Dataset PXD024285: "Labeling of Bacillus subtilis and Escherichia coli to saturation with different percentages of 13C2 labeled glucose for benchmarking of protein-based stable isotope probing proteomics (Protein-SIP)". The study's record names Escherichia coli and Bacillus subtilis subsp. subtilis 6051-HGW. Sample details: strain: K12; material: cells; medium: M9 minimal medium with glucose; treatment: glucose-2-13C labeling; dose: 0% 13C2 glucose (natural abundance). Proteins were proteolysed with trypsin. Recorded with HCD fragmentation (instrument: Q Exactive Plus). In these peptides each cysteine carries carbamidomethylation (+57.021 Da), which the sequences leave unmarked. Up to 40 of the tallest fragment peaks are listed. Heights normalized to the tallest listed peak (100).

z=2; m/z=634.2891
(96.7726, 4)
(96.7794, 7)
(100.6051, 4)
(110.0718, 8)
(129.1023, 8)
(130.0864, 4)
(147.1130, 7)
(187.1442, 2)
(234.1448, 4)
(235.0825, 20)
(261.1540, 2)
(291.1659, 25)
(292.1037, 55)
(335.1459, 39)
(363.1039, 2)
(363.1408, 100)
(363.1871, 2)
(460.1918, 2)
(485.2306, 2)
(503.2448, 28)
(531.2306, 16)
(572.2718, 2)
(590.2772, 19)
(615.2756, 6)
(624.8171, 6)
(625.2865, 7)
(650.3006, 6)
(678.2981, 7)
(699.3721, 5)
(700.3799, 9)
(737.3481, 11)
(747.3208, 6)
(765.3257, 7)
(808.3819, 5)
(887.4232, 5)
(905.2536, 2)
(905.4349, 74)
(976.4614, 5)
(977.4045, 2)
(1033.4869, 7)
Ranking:
1. HN[Ammonia-loss]GAPAFSPDGSK | 75%
Neutral mass: 1266.564 Da
Fragment annotation: [(110.0718, "Imm-H"), (129.1023, "y1-H2O"), (130.0864, "y1-NH3"), (147.1130, "y1"), (234.1448, "y2"), (235.0825, "b2"), (291.1659, "y3"), (292.1037, "b3"), (335.1459, "a4"), (363.1408, "b4"), (460.1918, "b5"), (485.2306, "y5-H2O"), (503.2448, "y5"), (531.2306, "b6"), (572.2718, "y6-H2O"), (590.2772, "y6"), (615.2756, "int PAFSPD"), (625.2865, "precursor-H2O 2+"), (650.3006, "a7"), (678.2981, "b7"), (737.3481, "y7"), (747.3208, "b8-H2O"), (765.3257, "b8"), (808.3819, "y8"), (887.4232, "y9-H2O"), (905.4349, "y9"), (977.4045, "b10"), (1033.4869, "y11")]